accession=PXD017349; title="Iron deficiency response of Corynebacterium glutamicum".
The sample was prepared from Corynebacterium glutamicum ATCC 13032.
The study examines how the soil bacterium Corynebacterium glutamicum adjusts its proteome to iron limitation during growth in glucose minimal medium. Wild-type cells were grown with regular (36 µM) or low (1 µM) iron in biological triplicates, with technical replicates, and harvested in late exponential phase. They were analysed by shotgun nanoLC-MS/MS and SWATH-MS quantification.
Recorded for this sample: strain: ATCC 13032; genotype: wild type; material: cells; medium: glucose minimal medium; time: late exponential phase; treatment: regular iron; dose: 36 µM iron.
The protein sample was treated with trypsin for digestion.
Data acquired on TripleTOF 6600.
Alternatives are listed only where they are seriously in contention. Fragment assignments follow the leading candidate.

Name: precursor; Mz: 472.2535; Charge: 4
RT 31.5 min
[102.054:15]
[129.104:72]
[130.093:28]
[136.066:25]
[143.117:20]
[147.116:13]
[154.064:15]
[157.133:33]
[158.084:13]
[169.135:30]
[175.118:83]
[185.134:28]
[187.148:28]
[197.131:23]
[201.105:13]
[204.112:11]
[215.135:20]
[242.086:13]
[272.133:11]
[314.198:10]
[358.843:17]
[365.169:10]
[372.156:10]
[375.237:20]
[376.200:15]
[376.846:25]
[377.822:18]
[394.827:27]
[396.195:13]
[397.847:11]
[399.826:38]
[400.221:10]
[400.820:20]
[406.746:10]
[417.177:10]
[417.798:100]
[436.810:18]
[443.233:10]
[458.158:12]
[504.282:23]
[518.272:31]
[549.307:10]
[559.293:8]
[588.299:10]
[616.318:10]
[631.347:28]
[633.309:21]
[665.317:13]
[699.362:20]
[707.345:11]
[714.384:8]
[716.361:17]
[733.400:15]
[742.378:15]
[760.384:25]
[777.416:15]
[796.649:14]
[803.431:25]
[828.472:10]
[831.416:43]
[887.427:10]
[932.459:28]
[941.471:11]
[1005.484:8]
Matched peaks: y(1) 175.118 | y(3) 375.237 | y(4) 504.282 | y(5) 633.309 | y(7) 803.431 | y(8) 932.459 | y(13)(2+) 760.384 | y(6)-18 714.384 | a(2) 143.117 | immonium E 102.054
What it could be: {"VAPVKDSEKEAVEESLR": "90%"}
PTMs: none | Elemental formula: C80H136N22O30 | Calculated monoisotopic mass: 1884.9793 Da | Error: +3.0 ppm | Explained intensity: 20% | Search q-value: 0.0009 | Protein: Hydrolase (Cgl0782, Q8NS97) | Protein positions: 97-113 | Precursor neutral mass: 1884.985 Da